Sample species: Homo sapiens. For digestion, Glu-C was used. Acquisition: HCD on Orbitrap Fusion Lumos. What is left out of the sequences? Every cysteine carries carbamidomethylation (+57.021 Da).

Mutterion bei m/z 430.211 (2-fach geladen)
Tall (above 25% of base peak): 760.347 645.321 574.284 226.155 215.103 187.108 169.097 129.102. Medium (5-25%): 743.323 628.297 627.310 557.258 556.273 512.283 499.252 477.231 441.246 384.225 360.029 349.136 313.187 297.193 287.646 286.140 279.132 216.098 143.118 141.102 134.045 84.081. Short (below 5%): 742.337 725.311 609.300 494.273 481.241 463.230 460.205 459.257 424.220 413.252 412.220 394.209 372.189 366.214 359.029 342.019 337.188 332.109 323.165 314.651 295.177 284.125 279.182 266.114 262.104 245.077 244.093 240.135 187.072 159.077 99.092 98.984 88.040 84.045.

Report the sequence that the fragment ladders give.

From precursor m/z 430.211 and charge 2+, the neutral mass comes to 858.407 Da.

y series from the C-terminal end, starting value H2O + H+ (19.018):
y1 134.045: +115.027 = D
y2 262.104: +128.059 = Q
y3 349.136: +87.032 = S
y4 477.231: +128.095 = K
y5 574.284: +97.053 = P
y6 645.321: +71.037 = A
y7 760.347: +115.026 = D
Going from the last y ion to the whole peptide (MH+): 99.07 = V

b ions: N-terminus first, starting mass one proton (1.007):
b2 215.103: +214.096 = a mass that would fit D + V
b3 286.140: +71.037 = A

The match is the peptide VDAPKSQD. Its calculated mass is 858.408 Da.

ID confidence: 0.99
Peak identities: 84.05 -> imm Q-NH3, 84.08 -> imm K-NH3, 88.04 -> imm D, 134.05 -> y1, 141.10 -> internal AP-CO, 159.08 -> internal DA-CO, 169.10 -> internal AP, 187.07 -> internal DA, 187.11 -> a2, 215.10 -> b2, 216.10 -> internal SQ, 226.16 -> internal PK, 244.09 -> y2-H2O, 245.08 -> y2-NH3, 262.10 -> y2, 279.13 -> y5-NH3^2+, 284.13 -> internal DAP, 286.14 -> b3, 287.65 -> y5^2+, 295.18 -> internal PKS-H2O, 297.19 -> internal APK, 313.19 -> internal PKS, 314.65 -> y6-NH3^2+, 323.17 -> y6^2+, 332.11 -> y3-NH3, 349.14 -> y3, 384.23 -> internal APKS, 412.22 -> internal DAPK, 441.25 -> internal PKSQ, 460.21 -> y4-NH3, 477.23 -> y4, 556.27 -> y5-H2O, 557.26 -> y5-NH3, 574.28 -> y5, 627.31 -> y6-H2O, 628.30 -> y6-NH3, 645.32 -> y6, 742.34 -> y7-H2O, 743.32 -> y7-NH3, 760.35 -> y7